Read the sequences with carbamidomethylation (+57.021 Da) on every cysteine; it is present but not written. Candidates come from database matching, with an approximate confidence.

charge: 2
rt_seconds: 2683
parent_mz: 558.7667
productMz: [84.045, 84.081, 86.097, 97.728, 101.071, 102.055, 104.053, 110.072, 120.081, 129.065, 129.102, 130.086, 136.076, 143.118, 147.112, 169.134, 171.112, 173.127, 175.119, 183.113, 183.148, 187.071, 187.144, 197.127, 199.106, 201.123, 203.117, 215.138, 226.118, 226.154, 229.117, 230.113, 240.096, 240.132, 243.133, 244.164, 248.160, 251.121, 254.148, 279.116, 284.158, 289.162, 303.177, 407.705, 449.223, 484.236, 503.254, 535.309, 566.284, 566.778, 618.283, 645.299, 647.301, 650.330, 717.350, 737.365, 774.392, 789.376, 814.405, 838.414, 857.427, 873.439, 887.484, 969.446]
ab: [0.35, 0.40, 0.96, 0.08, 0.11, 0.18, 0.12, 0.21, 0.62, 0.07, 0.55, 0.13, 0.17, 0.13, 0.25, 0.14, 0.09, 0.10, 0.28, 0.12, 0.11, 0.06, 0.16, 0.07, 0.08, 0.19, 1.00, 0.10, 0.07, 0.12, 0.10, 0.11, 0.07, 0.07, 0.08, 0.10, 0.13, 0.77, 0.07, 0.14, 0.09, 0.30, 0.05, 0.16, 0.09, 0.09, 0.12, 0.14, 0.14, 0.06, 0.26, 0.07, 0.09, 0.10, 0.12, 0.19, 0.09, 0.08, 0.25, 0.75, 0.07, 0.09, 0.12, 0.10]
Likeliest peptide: FMTSDSSLTK (very strong, 99%)
Mods: none
Chemical formula: C47H77N11O18S
Monoisotopic mass: 1115.5169 Da
Error: +1.8 ppm
Intensity explained: 44%
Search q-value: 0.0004
Taxon: Mus musculus
Residues whose order the peaks leave open: S6-L8
Assigned peaks: 84.08 [immonium K-NH3], 86.10 [immonium L/I], 104.05 [immonium M], 120.08 [immonium F], 129.10 [y1-H2O], 130.09 [y1-NH3], 147.11 [y1], 248.16 [y2], 251.12 [a2], 279.12 [b2], 535.31 [y5], 650.33 [y6], 737.37 [y7], 838.41 [y8], 969.45 [y9]

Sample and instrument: The biological material was derived from Mus musculus. Conditions of this sample: material: whole brain; genotype: microglia-specific Grb2 knockout (Cx3cr1-Cre Grb2 fl/fl); health: hydrocephalus. The proteins had been digested by trypsin. MS instrument: Q Exactive Plus | fragmentation: HCD.